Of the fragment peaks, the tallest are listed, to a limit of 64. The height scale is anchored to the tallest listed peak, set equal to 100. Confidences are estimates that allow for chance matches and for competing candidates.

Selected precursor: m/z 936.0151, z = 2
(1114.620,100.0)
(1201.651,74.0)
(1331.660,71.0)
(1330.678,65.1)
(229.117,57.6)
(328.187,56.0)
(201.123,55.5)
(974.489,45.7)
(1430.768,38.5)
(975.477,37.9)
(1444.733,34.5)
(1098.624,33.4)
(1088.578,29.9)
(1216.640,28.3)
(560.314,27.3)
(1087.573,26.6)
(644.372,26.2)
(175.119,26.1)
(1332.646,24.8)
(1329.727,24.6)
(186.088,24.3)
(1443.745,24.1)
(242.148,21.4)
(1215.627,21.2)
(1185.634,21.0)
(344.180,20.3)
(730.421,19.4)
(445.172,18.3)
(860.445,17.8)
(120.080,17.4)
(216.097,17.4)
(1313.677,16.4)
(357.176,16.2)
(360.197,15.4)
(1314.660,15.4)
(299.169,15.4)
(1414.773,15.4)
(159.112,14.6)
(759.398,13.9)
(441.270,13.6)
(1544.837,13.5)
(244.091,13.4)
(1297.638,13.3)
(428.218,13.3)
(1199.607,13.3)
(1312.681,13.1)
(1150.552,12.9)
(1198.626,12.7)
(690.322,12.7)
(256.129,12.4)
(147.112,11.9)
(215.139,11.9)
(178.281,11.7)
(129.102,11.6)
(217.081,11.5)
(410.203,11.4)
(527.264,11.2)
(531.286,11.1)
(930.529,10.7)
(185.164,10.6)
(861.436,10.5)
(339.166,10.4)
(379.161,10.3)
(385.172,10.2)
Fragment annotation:
* 175.119 = y1
* 360.197 = y3
* 560.314 = y5
* 730.421 = y7
* 930.529 = y9
* 1114.620 = y11
* 1201.651 = y12
* 1329.727 = y13
* 1430.768 = y14
* 229.117 = b2
* 328.187 = b3
* 441.270 = b4
* 1312.681 = y13-NH3
* 201.123 = a2
* 299.169 = internal LGQ
* 1313.677 = y13-NH3 M+1
Possible peptides:
1. DIVLTQSP(ox)ASLAVSLGQR 75%

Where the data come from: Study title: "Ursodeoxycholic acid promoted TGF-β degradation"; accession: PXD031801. The sample was sourced from Mus musculus. The study asks how ursodeoxycholic acid lowers TGF-β1 protein via the TGR5-cAMP-PKA axis. Immunoprecipitates from HEK293T cells overexpressing TGF-β1, with or without PKA catalytic subunit (PRKACA), were analysed by LC-MS/MS. The aim was to find interacting proteins and Ser/Thr phosphorylation sites of TGF-β1. The sample was digested using trypsin. Fragmentation by HCD; spectra measured on Orbitrap Fusion Lumos.